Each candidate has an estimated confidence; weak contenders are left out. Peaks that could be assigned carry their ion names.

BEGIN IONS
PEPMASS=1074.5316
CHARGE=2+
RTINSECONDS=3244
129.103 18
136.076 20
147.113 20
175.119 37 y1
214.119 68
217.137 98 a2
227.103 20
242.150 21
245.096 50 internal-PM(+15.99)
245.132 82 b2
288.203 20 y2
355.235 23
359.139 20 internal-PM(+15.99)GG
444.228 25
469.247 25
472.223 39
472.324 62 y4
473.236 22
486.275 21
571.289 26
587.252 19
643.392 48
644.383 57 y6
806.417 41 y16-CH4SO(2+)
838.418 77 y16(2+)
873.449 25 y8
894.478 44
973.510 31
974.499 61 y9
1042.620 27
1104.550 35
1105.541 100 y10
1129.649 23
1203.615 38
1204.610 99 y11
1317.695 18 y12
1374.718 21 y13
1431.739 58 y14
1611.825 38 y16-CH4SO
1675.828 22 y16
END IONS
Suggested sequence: MLLDPM(+15.99)GGIVMTNDGN(+0.98)AILR
P(correct): 80%
Other possibilities: MLLDPM(+15.99)GGIVMTN(+0.98)DGNAILR, probability 15%
The fragments leave the site open.
Source protein: T-complex protein 1 subunit gamma (CCT3, P49368)
Protein positions: 49-68
Taxon: Homo sapiens

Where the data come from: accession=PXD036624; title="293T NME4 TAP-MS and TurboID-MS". Taxon: Homo sapiens. Sample details: strain: HEK293T; material: cells; treatment: bait: NME4. Protease: trypsin. Precursors were fragmented using HCD; instrument: Q Exactive HF.